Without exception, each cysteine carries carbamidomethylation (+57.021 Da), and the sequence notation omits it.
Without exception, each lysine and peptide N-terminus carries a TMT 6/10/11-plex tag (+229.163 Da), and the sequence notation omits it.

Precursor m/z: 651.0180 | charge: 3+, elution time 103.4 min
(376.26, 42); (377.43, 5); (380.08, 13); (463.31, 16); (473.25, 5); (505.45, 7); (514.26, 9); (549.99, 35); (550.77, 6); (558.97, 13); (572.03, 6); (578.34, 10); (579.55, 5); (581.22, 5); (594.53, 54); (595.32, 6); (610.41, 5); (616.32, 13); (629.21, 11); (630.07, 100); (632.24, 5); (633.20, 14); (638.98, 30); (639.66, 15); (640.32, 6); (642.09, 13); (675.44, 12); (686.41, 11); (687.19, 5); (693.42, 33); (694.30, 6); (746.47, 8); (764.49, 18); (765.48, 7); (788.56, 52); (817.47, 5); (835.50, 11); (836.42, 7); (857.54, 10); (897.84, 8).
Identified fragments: 376.26 y1; 463.31 y2; 578.34 y3; 693.42 y4; 764.49 y5; 835.50 y6; 857.54 b6; 558.97 b9 2+; 594.53 b10 2+; 630.07 b11 2+; 788.56 b14 2+; 675.44 y4-H2O; 746.47 y5-H2O; 817.47 y6-H2O; 514.26 b8-H2O 2+; 549.99 b9-H2O 2+; 377.43 y1 M+1; 694.30 y4 M+1; 765.48 y5 M+1; 836.42 y6 M+1
Putative peptide: EVQSALSTAAADDSK - 99%
Modified residues: only the fixed ones
Formula: C76[13C]8H141N19[15N]2O31
Precursor mass error: +0.5 ppm
Share of listed intensity explained: 70%
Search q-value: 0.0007
Species: Homo sapiens
Precursor neutral mass: 1950.032 Da
Stretches of unproven order: E1-L6, S7-A9

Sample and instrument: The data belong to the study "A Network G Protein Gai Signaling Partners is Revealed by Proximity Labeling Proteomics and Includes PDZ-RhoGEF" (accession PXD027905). Sample from Homo sapiens. Digestion: trypsin. Run on Orbitrap Fusion, fragmented with CID. Fragment masses are of low resolution, good to about 0.5 m/z.